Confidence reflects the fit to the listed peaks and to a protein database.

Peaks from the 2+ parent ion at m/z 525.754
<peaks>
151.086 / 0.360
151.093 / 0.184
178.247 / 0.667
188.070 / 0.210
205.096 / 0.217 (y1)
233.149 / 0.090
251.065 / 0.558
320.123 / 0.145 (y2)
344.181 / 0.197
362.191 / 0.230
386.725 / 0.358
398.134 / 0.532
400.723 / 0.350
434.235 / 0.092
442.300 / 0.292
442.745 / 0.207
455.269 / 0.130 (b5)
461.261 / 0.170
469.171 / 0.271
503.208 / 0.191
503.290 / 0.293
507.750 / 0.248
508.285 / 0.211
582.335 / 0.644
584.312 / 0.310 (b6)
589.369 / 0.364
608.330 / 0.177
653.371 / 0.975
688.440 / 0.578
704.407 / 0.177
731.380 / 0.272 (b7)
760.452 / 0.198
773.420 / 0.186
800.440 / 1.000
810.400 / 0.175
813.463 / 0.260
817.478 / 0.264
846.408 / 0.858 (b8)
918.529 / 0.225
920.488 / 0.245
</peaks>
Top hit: GARGIEFDW - 0.90
Modifications: none | Molecular formula: C48H67N13O14 | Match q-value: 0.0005 | Taxon: Homo sapiens

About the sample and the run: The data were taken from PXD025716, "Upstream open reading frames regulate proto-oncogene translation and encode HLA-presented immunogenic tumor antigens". Species sampled: Homo sapiens. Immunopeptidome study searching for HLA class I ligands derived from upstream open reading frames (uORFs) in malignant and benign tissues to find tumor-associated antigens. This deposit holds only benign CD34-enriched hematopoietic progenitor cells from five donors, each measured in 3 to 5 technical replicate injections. Sample conditions: material: CD34-enriched hematopoietic progenitor cells from mobilized blood; clinical group: benign (no hematological malignancy); extract: HLA class I peptides (W6/32 immunoaffinity); method: nano-LC-MS/MS, Orbitrap Fusion Lumos, CID, positive. The spectra come from peptides that were not subjected to protease digestion. The data were collected using CID fragmentation.